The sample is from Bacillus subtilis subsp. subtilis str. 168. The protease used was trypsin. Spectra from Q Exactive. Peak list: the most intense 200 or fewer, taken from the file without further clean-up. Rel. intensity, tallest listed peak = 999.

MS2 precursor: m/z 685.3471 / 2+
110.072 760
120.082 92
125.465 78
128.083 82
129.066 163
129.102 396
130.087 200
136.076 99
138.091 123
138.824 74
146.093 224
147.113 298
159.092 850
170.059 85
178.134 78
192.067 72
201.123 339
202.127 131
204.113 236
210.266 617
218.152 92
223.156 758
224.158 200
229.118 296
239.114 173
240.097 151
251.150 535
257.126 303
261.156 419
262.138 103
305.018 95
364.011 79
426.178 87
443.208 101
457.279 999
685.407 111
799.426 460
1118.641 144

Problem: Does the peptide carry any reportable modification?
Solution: Modifications to report: none.

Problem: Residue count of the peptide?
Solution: 13 residues long.

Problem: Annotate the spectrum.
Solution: 129.066: internal GA, 129.102: y1-H2O, 130.087: y1-NH3, 147.113: y1, 159.092: immonium W, 239.114: b2-H2O, 240.097: b2-NH3, 257.126: b2, 261.156: y3, 426.178: b3-NH3, 443.208: b3, 457.279: y5, 799.426: y9

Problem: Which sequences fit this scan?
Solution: QQWQGAVDPVGGK
Certainty: 99%

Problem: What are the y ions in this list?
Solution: y1, y3, y5 and y9.

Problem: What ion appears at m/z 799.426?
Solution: The peak at m/z 799.426 belongs to y9, i.e. the last 9 residues (GAVDPVGGK), charge 1+.

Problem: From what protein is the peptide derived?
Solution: Putative quinone oxidoreductase YhfP (yhfP, O07615), residues 216 to 228.